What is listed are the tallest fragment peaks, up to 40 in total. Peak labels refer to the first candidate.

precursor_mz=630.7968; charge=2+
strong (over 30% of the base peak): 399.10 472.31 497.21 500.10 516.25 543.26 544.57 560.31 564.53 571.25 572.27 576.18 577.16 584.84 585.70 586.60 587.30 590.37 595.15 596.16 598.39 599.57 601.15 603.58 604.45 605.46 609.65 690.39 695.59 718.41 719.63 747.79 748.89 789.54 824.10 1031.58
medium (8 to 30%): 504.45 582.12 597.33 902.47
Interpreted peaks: 399.10 (y3 +HQD), 500.10 (y4 +T), 571.25 (y5 +A), 718.41 (y6 +F), 789.54 (y7 +A), 902.47 (y8 +L), 1031.58 (y9 +E), 516.25 (y9++), 472.31 (b4), 543.26 (b5 +A), 690.39 (b6 +F)
Proposed sequence: TQELAFATHQD [confident]
Modified residues: none; Formula: C54H81N15O20; Theoretical neutral mass: 1259.5782 Da; Mass error: +0.6 ppm; Bonds covered: 7 of 10; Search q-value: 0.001; Source protein: Dedicator of cytokinesis protein 7 (DOCK7, Q96N67); Organism: Homo sapiens; Observed mass: 1259.579 Da; Stretches of unproven order: T1-Q2, H9-D11

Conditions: The material is from Homo sapiens. Recorded for this sample: strain: 38HK (HPV38 E6/E7-transformed keratinocytes); material: nuclear protein extract; extract: tandem affinity purification (IgG then calmodulin). Protease used: trypsin. Run on LTQ Orbitrap Elite, fragmented with CID. Fragment tolerance: 0.5 m/z.